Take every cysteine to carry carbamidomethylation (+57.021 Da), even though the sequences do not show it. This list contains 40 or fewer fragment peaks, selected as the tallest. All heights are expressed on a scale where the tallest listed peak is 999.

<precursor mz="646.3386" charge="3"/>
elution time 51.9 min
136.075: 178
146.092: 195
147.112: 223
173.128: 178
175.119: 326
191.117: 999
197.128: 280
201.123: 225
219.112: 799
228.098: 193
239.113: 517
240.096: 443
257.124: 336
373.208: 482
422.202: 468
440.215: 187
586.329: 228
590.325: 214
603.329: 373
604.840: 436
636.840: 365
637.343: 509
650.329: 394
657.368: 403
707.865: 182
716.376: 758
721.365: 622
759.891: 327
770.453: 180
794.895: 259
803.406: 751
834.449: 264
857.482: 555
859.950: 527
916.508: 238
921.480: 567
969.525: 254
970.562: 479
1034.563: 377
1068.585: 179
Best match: AFLSSPEHVNRPINGNGK (confidence 0.90)
Modified residues: none
Chemical formula: C84H133N27O26
Calculated monoisotopic mass: 1935.9915 Da
Precursor mass error: +1.3 ppm
Intensity explained: 36%
Backbone bonds with an ion: 8 of 17
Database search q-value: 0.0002
Measured neutral mass: 1935.994 Da
Stretches of unproven order: A1-F2, P6-E7, N10-G17
Peak annotations: [(147.112, "y1+"), (191.117, "a2+"), (219.112, "b2+"), (603.329, "y11++"), (707.865, "y13-NH3++"), (716.376, "y13++"), (759.891, "y14++"), (794.895, "y15-NH3++"), (803.406, "y15++"), (859.950, "y16++"), (969.525, "y9+"), (1068.585, "y10+")]
Another precursor seems to contribute: QQISLATQM(ox)VR (2+, m/z 645.85): y1+ 175.119, b2+ 257.124, y5+ 650.329, y6+ 721.365, y7+ 834.449, y8+ 921.480, y9+ 1034.563

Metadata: The sample was obtained from Mus musculus. The sample: material: whole brain; genotype: wild type (Grb2 fl/fl control). Enzyme used for proteolysis: trypsin. Fragmentation by HCD; spectra measured on Q Exactive Plus.